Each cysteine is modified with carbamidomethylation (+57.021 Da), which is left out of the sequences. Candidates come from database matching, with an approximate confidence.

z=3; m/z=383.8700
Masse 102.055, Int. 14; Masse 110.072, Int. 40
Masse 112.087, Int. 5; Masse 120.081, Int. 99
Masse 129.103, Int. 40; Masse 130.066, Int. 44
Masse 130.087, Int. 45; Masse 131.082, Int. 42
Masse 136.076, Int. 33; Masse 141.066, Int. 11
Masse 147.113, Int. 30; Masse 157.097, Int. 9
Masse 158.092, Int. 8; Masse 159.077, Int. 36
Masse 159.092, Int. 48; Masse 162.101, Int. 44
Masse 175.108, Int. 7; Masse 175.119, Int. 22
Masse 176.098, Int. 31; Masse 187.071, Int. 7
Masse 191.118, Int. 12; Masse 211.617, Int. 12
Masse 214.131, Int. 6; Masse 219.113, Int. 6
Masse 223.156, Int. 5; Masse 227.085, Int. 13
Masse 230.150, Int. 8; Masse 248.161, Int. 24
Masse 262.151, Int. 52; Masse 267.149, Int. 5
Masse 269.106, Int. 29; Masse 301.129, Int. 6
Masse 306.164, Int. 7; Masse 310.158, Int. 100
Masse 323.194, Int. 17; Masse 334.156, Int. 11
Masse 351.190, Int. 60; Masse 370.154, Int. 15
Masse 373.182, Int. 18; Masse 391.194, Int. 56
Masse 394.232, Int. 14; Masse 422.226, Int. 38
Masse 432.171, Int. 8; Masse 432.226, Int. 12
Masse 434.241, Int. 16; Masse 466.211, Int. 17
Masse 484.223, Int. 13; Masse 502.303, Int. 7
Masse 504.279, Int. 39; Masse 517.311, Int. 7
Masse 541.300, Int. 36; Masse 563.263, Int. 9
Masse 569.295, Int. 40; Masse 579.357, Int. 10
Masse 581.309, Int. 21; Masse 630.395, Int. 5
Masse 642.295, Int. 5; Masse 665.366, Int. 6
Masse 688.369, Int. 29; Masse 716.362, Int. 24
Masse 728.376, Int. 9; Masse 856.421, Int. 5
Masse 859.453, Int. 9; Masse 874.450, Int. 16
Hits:
#1 RGHAFFWTK (prob. 0.99)
Mods: none; Formula: C56H76N16O11; Theoretical neutral mass: 1148.5879 Da; Mass error: +0.2 ppm
Annotated peaks:
immonium H	110.072
immonium R-NH3	112.087
immonium F	120.081
y1-H2O	129.103
y1-NH3	130.087
y1	147.113
immonium W	159.092
b3(2+)	176.098
b4(2+)	211.617
b2	214.131
y2-H2O	230.150
y2	248.161
a3	323.194
b3	351.190
a4	394.232
b4	422.226
y3	434.241
a5	541.300
b5	569.295
y4	581.309
a6	688.369
b6	716.362
y5	728.376

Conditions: Organism(s): Trypanosoma brucei. The sample: material: cells; time: bloodstream form. Proteins were proteolysed with trypsin. MS used: Q Exactive. Peaks come from MaxQuant's processed lists, in which most multiply charged fragments are given as 1+.